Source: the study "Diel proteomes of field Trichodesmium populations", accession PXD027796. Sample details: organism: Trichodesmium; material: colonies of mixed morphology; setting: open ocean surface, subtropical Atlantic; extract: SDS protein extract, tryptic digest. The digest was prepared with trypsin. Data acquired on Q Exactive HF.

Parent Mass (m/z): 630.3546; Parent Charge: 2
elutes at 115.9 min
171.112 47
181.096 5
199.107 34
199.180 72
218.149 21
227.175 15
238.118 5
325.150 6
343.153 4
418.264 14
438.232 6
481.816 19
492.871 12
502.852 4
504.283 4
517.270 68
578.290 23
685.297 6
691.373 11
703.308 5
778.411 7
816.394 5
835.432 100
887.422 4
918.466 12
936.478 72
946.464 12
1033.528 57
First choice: LIPTGSIC[+57.0215]SIAK (99%)
PTMs: carbamidomethylation on C8; Chemical formula: C55H98N14O17S; Intensity explained: 86%; Bonds covered: 8 of 11; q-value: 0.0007; Order not shown by the fragments: S9-I10, A11-K12
Peaks accounted for: internal PT-CO = 171.112; internal PT-H2O = 181.096; internal PT = 199.107; a2 = 199.180; y2 = 218.149; b2 = 227.175; y4 = 418.264; y10++ = 517.270; y5 = 578.290; y6 = 691.373; y7 = 778.411; y8 = 835.432; y9-H2O = 918.466; y9 = 936.478; y10 = 1033.528